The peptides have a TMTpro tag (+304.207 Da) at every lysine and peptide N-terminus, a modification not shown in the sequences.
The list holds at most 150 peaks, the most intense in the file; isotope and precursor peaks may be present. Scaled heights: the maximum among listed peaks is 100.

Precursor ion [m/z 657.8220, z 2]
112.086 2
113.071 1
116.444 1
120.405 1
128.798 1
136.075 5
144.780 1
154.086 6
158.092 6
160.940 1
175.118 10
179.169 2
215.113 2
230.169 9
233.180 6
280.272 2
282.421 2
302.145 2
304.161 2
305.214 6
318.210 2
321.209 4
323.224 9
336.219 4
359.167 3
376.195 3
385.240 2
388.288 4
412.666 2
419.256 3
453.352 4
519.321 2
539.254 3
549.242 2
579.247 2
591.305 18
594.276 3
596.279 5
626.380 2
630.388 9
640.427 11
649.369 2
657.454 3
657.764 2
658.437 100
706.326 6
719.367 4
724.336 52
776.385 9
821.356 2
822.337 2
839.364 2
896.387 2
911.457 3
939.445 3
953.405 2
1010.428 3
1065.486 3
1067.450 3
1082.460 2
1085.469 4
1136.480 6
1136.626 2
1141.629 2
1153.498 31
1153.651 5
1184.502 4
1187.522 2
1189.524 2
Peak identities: y1 at 175.118 | y4 at 376.195 | y5 at 539.254 | y6 at 596.279 | y7 at 724.336 | y8 at 839.364 | y9 at 896.387 | y10 at 953.405 | b2 at 419.256 | b4 at 591.305 | b5 at 719.367 | b6 at 776.385 | b7 at 939.445 | y1-NH3 at 158.092 | y2-NH3 at 215.113 | y3-NH3 at 302.145 | y4-NH3 at 359.167 | y6-NH3 at 579.247 | y7-H2O at 706.326 | y8-H2O at 821.356 | y8-NH3 at 822.337 | b9-H2O at 1065.486 | a7 at 911.457 | R-NH3 immonium at 112.086 | Y immonium at 136.075 | whole tag at 305.214
Peptide call: GGGDQGYGSGR - 99%
Mods: only the fixed ones
Elemental formula: C47[13C]7H84N16[15N]2O20
Cleavages seen: 8 of 10
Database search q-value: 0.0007
Protein: RNA-binding protein 3 (Rbm3, O89086)
Order not shown by the fragments: G8-G10

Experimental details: Sample organism: Mus musculus. Sample conditions: strain: C57BL/6J; genotype: wild type; mixed in run: ages 6, 15, 24 and 30 months. Proteins were proteolysed with trypsin. Instrument = Orbitrap Fusion Lumos.